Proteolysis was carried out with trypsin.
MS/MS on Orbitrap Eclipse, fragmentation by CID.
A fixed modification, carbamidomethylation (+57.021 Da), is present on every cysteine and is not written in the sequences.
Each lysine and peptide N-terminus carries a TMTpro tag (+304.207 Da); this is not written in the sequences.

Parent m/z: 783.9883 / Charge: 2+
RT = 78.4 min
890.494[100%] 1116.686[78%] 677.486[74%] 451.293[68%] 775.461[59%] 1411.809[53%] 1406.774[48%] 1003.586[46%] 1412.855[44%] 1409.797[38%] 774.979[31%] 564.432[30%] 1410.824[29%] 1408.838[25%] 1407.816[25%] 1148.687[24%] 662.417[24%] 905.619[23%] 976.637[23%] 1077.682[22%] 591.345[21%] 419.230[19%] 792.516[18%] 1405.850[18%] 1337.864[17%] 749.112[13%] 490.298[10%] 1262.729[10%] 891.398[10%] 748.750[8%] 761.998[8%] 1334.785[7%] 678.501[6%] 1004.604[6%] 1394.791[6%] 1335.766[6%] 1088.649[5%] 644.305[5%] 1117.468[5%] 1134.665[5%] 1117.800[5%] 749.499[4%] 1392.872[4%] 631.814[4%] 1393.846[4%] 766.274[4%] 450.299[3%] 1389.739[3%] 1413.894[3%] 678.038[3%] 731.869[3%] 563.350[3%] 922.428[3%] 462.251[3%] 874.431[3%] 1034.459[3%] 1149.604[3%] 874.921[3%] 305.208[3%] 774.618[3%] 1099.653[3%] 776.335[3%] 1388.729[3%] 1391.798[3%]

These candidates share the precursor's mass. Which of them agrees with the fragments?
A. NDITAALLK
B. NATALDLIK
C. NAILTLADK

B, NATALDLIK. Matched b and y ions per candidate: 5 for A, 11 for B and 4 for C.

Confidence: 99%
Interpreted peaks: y3 (677.486) | y4 (792.516) | y5 (905.619) | y6 (976.637) | y7 (1077.682) | b2 (490.298) | b3 (591.345) | b5 (775.461) | b6 (890.494) | b7 (1003.586) | b8 (1116.686) | b8-NH3 (1099.653) | a3 (563.350) | precursor-H2O++ (774.979) | y3 13C (678.501) | b7 13C (1004.604)